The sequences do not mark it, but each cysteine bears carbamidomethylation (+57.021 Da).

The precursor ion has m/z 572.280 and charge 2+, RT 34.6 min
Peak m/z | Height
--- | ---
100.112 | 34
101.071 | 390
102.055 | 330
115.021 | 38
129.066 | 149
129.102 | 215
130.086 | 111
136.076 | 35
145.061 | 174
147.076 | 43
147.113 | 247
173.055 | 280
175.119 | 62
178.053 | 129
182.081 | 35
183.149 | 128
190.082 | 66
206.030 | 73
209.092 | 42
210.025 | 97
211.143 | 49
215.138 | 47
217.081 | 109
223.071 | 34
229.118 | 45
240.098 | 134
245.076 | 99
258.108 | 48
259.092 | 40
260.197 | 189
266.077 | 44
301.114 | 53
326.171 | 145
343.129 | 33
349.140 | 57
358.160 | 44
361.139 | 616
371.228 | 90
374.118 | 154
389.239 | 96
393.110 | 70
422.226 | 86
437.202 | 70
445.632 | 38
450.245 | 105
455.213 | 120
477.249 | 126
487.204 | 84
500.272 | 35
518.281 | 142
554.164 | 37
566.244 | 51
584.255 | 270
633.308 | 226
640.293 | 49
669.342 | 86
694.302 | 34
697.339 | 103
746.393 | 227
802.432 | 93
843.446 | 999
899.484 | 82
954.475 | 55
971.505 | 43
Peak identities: y1 at 147.113, y2 at 260.197, y3 at 389.239, y4 at 518.281, y5 at 633.308, y6 at 746.393, y7 at 843.446, y7^2 at 422.226, y8 at 971.505, b1 at 173.055, b2 at 301.114, y1-18 at 129.102, y1-17 at 130.086, y3-18 at 371.228, y4-18 at 500.272, y8-17 at 954.475, y8-18^2 at 477.249, a1 at 145.061, internal PLD at 326.171, internal LDE at 358.160, internal DEE at 374.118, internal PLDE at 455.213, internal LDEE at 487.204, internal PLDEE at 584.255, internal PLDEEL at 697.339, Q immonium at 101.071, E immonium at 102.055
Putative IDs: {"(carb)-EQPLDEELK": 0.99}
Chemical formula: C48H78N12O20 | Calculated mass: 1142.5455 Da | Matched intensity: 63% | Order not shown by the fragments: none

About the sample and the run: The sample is from Homo sapiens. Sample conditions: clinical group: histologically normal; time: adult; material: adrenal gland; extract: basic reversed-phase peptide fractionation; method: basic reversed-phase fractionation, LTQ Orbitrap Velos; fraction: 35. The peptides come from proteins digested with trypsin. The peptide ions were fragmented by HCD.